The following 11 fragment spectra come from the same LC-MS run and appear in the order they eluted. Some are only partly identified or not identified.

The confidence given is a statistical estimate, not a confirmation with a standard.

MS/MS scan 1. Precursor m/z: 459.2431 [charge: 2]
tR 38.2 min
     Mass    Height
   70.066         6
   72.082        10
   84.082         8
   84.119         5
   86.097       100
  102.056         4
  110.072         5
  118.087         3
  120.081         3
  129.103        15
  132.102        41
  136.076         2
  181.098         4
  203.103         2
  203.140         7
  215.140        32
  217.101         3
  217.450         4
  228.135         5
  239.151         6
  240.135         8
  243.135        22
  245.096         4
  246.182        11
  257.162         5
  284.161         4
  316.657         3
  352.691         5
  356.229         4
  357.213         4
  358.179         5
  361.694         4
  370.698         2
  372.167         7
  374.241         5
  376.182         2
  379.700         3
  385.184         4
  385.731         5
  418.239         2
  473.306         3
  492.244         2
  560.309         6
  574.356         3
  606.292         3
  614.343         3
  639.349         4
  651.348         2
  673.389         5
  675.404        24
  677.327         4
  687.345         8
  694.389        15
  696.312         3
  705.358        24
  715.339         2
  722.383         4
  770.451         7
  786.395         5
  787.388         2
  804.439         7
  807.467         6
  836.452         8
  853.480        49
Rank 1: M[+15.9949]PIKDNAL
Certainty: 0.65
Close rivals: none
Ions assigned: 132.102 -> y1, 203.140 -> y2, 560.309 -> y5, 673.389 -> y6, 770.451 -> y7, 385.731 -> y7^2+, 245.096 -> b2, 358.179 -> b3, 715.339 -> b6, 786.395 -> b7, 181.098 -> b2-CH4SO, 651.348 -> b6-CH4SO, 722.383 -> b7-CH4SO, 385.184 -> b7-NH3^2+, 217.101 -> a2, 357.213 -> int IKD, 639.349 -> int PIKDNA, 70.066 -> imm P, 84.082 -> imm K-NH3, 86.097 -> imm L/I

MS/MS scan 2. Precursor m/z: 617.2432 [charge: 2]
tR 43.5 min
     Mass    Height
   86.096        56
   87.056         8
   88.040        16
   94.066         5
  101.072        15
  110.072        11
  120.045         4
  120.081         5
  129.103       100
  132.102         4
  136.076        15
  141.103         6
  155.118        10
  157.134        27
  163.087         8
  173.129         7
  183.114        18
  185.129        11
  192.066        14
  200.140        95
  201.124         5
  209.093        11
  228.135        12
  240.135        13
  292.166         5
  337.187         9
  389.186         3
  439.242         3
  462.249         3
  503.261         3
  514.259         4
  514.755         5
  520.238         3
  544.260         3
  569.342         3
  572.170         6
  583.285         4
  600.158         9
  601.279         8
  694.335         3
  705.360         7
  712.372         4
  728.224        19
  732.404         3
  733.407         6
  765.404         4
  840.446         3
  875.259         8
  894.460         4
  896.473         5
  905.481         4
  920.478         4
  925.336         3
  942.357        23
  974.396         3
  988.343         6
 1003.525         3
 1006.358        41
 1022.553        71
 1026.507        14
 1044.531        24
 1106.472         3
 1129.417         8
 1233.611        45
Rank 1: not identified

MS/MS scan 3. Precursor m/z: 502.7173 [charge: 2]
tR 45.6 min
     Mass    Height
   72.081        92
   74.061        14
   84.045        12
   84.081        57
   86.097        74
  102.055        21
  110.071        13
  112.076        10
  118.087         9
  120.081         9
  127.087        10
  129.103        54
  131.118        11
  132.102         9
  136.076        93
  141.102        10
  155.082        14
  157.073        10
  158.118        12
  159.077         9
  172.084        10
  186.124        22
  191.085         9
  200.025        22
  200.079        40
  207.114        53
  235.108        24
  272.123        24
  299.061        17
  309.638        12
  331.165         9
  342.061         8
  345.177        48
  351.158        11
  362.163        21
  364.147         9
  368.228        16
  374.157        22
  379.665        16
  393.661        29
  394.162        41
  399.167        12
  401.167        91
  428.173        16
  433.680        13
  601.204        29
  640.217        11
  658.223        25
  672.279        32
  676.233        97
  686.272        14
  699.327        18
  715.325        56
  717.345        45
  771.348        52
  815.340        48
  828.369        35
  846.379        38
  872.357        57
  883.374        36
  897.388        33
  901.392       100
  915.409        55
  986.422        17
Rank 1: unassigned

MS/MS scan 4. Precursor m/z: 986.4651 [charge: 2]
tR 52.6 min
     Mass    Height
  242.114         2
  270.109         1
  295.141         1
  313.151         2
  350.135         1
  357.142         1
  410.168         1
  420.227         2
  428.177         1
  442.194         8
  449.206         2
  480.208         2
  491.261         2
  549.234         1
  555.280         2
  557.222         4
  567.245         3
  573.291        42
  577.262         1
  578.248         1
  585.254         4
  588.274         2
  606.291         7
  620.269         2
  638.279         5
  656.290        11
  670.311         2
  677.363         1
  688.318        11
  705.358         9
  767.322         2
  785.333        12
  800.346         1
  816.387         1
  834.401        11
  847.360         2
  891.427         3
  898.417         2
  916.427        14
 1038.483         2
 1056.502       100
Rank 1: unknown

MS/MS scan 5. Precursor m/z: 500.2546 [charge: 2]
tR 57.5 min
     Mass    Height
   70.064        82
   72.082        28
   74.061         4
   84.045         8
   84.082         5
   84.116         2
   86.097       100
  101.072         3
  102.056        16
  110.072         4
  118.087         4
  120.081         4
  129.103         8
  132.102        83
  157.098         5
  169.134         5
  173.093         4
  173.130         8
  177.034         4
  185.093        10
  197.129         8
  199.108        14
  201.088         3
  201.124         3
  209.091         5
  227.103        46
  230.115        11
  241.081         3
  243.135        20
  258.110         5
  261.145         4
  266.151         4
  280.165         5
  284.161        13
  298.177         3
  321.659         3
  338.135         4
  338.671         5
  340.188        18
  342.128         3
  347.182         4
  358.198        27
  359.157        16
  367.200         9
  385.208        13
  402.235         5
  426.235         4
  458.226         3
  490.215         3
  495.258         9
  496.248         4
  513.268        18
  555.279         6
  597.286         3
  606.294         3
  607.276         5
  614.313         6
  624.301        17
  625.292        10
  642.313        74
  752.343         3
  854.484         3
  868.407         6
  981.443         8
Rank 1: SPVTQEPEL
Certainty: 0.98
Close rivals: none
Mass error: +2.6 ppm | Source protein: Pogo transposable element with ZNF domain (POGZ, Q7Z3K3) | Position in protein: 949-957
Ions assigned: 132.102 -> y1, 261.145 -> y2, 358.198 -> y3, 185.093 -> b2, 284.161 -> b3, 385.208 -> b4, 513.268 -> b5, 642.313 -> b6, 868.407 -> b8, 243.135 -> y2-H2O, 340.188 -> y3-H2O, 597.286 -> y5-H2O, 266.151 -> b3-H2O, 367.200 -> b4-H2O, 495.258 -> b5-H2O, 624.301 -> b6-H2O, 157.098 -> a2, 614.313 -> a6, 169.134 -> int PV-CO, 173.130 -> int VT-CO, 197.129 -> int PV, 199.108 -> int EP-CO, 201.124 -> int VT, 209.091 -> int EP-H2O, 227.103 -> int EP, 230.115 -> int TQ, 258.110 -> int QE, 280.165 -> int PVT-H2O, 298.177 -> int PVT, 359.157 -> int TQE, 426.235 -> int PVTQ, 458.226 -> int VTQE, 555.279 -> int PVTQE, 70.064 -> imm P, 72.082 -> imm V, 74.061 -> imm T, 84.045 -> imm E-H2O, 86.097 -> imm L/I, 101.072 -> imm Q, 102.056 -> imm E

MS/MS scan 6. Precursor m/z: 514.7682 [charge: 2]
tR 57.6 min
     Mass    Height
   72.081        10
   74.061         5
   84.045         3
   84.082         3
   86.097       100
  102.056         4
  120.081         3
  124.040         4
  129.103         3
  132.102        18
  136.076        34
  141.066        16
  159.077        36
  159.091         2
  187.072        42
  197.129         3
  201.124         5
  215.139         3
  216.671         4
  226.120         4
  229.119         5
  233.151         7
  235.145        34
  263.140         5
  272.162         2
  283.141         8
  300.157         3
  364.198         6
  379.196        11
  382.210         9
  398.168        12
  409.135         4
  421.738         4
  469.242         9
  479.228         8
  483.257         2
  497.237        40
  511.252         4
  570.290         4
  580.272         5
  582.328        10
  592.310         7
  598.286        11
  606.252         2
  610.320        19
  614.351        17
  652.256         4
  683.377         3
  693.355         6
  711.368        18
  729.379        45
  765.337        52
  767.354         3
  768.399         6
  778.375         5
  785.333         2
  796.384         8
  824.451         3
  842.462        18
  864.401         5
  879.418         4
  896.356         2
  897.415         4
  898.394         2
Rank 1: TVANPVEGEL
Certainty: 0.50
Close rivals: TLGNPDLIGE [0.45]
More than one peptide fits the precursor and some of the fragments.
Ions assigned for the first candidate: 132.102 -> y1, 201.124 -> b2, 272.162 -> b3, 483.257 -> b5, 582.328 -> b6, 711.368 -> b7, 768.399 -> b8, 300.157 -> y3-H2O, 693.355 -> b7-H2O, 879.418 -> b9-H2O, 74.061 -> a1, 683.377 -> a7, 283.141 -> int ANP, 382.210 -> int VANP, 72.081 -> imm V, 84.045 -> imm E-H2O, 86.097 -> imm L/I, 102.056 -> imm E

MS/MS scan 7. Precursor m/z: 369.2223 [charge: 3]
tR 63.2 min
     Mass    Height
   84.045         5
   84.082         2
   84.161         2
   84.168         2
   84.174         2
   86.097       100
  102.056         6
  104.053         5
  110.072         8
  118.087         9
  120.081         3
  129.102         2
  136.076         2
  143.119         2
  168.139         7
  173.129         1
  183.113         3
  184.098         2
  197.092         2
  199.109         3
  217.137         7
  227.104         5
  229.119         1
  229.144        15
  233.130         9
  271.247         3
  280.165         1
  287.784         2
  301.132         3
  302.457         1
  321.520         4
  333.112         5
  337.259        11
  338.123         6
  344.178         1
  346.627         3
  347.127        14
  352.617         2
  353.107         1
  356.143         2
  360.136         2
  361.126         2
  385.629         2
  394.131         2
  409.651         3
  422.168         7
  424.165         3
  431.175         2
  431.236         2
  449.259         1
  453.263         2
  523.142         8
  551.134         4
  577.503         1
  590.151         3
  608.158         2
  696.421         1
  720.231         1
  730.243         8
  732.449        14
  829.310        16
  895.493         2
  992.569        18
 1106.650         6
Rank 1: none found

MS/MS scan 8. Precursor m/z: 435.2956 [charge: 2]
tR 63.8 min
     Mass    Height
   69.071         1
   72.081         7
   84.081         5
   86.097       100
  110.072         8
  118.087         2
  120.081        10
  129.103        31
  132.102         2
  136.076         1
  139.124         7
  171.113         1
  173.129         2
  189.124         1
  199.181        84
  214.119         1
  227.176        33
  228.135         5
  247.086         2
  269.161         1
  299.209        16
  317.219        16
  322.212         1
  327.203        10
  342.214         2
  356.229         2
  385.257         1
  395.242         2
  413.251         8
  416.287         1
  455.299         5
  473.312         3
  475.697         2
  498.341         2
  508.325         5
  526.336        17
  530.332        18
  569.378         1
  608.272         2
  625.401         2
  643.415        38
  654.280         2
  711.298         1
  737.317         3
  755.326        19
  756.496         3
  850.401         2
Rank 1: IILGGVKAV
Certainty: 0.99
Close rivals: none
Mass error: +2.4 ppm | Source protein: Ubiquitin-like modifier-activating enzyme 1 (UBA1, P22314) | Position in protein: 91-99
Ions assigned: 118.087 -> y1, 189.124 -> y2, 317.219 -> y3, 416.287 -> y4, 473.312 -> y5, 530.332 -> y6, 643.415 -> y7, 322.212 -> y7^2+, 756.496 -> y8, 227.176 -> b2, 171.113 -> y2-H2O, 299.209 -> y3-H2O, 199.181 -> a2, 214.119 -> int GGV, 228.135 -> int LGG, 327.203 -> int LGGV, 342.214 -> int GGVK, 356.229 -> int GVKA, 72.081 -> imm V, 84.081 -> imm K-NH3, 86.097 -> imm L/I

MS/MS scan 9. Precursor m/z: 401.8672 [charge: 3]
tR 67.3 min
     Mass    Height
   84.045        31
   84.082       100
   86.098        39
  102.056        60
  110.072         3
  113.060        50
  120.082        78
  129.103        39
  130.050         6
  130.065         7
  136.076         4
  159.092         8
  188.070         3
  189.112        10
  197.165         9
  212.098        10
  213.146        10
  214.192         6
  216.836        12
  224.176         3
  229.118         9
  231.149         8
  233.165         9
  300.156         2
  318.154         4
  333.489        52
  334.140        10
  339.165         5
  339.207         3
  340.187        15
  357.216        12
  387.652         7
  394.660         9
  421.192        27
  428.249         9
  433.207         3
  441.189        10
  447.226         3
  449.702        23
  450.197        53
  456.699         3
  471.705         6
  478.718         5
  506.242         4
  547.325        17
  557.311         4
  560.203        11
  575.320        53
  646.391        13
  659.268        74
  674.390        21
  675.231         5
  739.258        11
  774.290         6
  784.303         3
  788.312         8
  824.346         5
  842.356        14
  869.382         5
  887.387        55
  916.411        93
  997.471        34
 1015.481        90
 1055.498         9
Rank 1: none found

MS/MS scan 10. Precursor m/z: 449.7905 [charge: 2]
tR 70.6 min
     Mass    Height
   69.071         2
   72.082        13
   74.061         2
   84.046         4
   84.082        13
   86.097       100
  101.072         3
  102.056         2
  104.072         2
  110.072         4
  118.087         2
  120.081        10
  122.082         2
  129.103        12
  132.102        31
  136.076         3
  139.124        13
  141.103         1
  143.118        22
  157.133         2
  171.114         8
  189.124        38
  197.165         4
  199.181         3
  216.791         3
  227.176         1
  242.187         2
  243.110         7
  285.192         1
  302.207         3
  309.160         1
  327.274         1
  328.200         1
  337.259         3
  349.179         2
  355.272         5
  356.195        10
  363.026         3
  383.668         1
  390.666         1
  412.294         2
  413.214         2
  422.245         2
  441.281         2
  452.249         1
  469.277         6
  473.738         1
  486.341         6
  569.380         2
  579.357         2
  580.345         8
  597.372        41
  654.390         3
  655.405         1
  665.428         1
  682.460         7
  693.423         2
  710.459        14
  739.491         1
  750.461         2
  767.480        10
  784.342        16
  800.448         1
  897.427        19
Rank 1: KLLGGQIGL
Certainty: 0.70
Close rivals: KLLQNIGI [0.25]
More than one peptide fits the precursor and some of the fragments.
Ions assigned for the first candidate: 132.102 -> y1, 189.124 -> y2, 302.207 -> y3, 242.187 -> b2, 355.272 -> b3, 412.294 -> b4, 597.372 -> b6, 710.459 -> b7, 767.480 -> b8, 171.114 -> y2-H2O, 337.259 -> b3-H2O, 579.357 -> b6-H2O, 580.345 -> b6-NH3, 750.461 -> b8-NH3, 327.274 -> a3, 569.380 -> a6, 682.460 -> a7, 441.281 -> prec-NH3^2+, 199.181 -> int LL-CO, 227.176 -> int LL, 243.110 -> int GGQ, 356.195 -> int LGGQ, 84.046 -> imm Q-NH3, 84.082 -> imm K-NH3, 86.097 -> imm L/I, 101.072 -> imm Q

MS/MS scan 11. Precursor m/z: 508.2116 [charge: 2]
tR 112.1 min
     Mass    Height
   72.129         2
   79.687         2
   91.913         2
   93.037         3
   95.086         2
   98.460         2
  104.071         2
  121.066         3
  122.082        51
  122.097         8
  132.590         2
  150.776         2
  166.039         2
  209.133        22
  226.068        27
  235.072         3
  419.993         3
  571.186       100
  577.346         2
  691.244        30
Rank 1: none found

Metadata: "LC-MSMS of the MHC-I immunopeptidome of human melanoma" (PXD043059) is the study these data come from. Organism of origin: Homo sapiens. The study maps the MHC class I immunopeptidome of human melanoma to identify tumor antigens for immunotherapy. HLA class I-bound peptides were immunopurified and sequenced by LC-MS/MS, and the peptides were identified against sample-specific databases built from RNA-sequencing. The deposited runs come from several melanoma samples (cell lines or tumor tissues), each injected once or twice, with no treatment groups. Recorded for this sample: extract: MHC class I immunoprecipitated peptides. Sample preparation did not include digestion with a protease. Mass spectrometer: orbitrap.